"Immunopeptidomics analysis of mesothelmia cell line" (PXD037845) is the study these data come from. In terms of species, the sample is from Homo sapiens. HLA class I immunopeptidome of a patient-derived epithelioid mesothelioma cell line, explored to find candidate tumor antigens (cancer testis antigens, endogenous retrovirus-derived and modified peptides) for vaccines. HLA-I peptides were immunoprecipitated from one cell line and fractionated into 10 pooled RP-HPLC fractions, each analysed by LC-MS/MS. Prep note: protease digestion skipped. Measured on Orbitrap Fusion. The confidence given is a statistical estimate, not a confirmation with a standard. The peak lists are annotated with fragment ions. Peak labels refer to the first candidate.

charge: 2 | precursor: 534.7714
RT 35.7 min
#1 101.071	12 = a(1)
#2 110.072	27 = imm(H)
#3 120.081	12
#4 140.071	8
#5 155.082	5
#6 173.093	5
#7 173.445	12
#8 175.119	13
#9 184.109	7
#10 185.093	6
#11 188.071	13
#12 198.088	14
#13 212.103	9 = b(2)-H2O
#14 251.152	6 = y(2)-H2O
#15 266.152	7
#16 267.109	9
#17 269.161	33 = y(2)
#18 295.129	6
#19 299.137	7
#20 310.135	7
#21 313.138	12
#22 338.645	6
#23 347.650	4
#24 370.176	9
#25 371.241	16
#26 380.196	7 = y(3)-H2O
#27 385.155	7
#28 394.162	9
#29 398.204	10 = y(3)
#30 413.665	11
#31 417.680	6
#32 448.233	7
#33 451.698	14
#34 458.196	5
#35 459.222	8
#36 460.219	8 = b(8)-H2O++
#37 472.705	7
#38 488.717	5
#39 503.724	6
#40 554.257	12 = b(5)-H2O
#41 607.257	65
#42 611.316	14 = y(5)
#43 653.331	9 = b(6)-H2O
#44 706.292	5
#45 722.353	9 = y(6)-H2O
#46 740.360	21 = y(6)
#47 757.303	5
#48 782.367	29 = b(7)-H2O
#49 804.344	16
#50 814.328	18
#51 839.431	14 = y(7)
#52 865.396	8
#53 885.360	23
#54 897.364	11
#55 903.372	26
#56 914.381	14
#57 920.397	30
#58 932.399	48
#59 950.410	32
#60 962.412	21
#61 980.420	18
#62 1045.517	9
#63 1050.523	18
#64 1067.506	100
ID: QTVENVEHL (99%)
Modifications: none
Calculated mass: 1067.5247 Da
Mass error: +3.3 ppm
Matched intensity: 23%
Cleavages seen: 5 of 8
Protein: TELO2-interacting protein 1 homolog (TTI1, O43156)
Position in protein: 25-33